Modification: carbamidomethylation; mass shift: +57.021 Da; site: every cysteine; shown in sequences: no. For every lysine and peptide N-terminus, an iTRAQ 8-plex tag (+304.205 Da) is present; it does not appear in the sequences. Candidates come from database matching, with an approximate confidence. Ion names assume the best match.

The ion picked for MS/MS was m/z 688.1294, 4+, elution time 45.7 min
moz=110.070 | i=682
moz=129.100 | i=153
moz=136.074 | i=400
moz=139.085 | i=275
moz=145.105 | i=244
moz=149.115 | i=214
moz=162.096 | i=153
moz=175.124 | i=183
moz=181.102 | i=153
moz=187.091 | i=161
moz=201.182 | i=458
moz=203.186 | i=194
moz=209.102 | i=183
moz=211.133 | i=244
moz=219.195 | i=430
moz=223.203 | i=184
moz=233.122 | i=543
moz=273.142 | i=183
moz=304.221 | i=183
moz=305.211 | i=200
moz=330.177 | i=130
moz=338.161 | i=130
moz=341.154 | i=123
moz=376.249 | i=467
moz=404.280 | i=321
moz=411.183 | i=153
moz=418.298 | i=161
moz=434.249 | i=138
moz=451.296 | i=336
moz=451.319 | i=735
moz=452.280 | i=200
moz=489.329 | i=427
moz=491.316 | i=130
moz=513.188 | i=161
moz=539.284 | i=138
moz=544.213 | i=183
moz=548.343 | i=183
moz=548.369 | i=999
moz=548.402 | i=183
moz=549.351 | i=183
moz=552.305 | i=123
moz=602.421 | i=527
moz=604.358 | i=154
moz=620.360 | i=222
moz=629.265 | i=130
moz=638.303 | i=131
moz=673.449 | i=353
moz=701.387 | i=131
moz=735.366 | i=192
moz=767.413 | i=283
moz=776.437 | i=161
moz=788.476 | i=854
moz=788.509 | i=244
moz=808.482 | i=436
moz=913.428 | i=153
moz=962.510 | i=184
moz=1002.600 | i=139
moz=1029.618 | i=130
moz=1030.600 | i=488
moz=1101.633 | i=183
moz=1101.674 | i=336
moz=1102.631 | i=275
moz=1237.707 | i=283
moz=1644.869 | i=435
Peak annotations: 451.32 (y1); 548.37 (y2); 808.48 (y4); 376.25 (b1); 489.33 (b2); 602.42 (b3); 673.45 (b4); 788.48 (b5); 1030.60 (b7); 1101.63 (b8); 701.39 (b10++); 1644.87 (b12); 962.51 (b15-H2O++); 209.10 (int AH); 544.21 (int HYQD); 110.07 (imm(H)); 136.07 (imm(Y)); 305.21 (whole tag)
Matches:
1. ALLADIEAHYQDPSLPYPK (confidence 99%)
Formula: C113[13C]14H197N29[15N]2O36
Mass error: -2.3 ppm
Explained intensity: 45%
Bond coverage: 12 of 18
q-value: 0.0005
From protein: WASH complex subunit 5 (WASHC5, A0ABI7YX44)
Taxon: Felis catus
Measured neutral mass: 2748.488 Da
Order not fixed by the main ion series: I6-E7, H9-Y10, Q11-D12, P13-L15, P16-Y17

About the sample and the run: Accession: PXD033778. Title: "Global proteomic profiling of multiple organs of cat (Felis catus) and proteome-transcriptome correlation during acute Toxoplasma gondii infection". Sample: Felis catus. The enzyme used for digestion was trypsin. Note that the instrument was TripleTOF 5600.